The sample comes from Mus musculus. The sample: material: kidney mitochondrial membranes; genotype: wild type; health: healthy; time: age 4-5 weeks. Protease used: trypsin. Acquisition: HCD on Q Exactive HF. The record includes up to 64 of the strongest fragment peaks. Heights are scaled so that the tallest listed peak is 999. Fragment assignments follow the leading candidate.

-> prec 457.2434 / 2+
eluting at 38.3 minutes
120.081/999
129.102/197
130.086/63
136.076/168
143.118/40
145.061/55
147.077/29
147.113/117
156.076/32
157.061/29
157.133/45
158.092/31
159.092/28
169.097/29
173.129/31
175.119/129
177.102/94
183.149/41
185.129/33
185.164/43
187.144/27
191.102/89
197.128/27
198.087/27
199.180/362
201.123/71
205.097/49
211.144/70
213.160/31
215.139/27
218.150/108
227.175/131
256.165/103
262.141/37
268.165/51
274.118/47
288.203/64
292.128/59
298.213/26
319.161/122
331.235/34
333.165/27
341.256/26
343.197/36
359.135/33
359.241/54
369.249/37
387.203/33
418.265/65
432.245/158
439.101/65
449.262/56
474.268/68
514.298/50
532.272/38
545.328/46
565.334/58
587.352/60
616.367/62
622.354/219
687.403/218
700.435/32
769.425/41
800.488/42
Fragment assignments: y1 +K at 147.113; y2 +A at 218.150; y3 +L at 331.235; y4 +S at 418.265; y5 +F at 565.334; y6 +G at 622.354; y7 +F at 769.425; b2 +SG at 145.061; b3 +F at 292.128; y1-H2O at 129.102; y1-NH3 at 130.086; y2-NH3 at 201.123; b3-H2O at 274.118; immonium F at 120.081
Top candidate: SGFGFSLAK (0.99)
Matched intensity: 40% | Bonds covered: 7 of 8 | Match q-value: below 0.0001 | Measured neutral mass: 912.472 Da | Peptide ends: one end was not made by the enzyme